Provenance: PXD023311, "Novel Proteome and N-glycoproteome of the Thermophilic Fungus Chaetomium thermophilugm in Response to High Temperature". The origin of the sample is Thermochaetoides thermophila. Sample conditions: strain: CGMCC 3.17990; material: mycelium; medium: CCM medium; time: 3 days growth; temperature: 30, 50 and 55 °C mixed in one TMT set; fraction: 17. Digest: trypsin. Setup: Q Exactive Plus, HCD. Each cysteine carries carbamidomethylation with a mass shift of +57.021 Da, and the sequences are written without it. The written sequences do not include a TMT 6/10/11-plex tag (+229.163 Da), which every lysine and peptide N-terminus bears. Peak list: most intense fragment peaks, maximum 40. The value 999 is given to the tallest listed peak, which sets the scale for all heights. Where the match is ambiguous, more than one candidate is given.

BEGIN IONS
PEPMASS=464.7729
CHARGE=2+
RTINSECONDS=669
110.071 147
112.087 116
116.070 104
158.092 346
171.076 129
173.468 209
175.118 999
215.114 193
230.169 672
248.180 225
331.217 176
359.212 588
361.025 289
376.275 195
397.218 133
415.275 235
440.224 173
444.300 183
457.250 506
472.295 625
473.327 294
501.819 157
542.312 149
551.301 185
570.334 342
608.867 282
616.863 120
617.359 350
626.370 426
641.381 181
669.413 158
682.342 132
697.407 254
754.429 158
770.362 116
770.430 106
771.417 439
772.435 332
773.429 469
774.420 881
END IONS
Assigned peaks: 175.118 [y1+] | 457.250 [y5+] | 570.334 [y6+] | 359.212 [b1+] | 472.295 [b2+] | 626.370 [b4+] | 697.407 [b5+] | 754.429 [b6+] | 158.092 [y1-NH3+] | 215.114 [y2-NH3+] | 440.224 [y5-NH3+] | 331.217 [a1+] | 444.300 [a2+] | 669.413 [a5+] | 112.087 [R-NH3 immonium] | 230.169 [whole tag]
Assignment: EIPGAGR
Reliability: near certain
Formula: C37[13C]4H70N11[15N]O12 | Theoretical neutral mass: 927.5341 Da | Precursor error: -3.0 ppm | Explained intensity: 50% | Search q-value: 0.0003 | Organism: Chaetomium thermophilum | Residues whose order the peaks leave open: P3-G4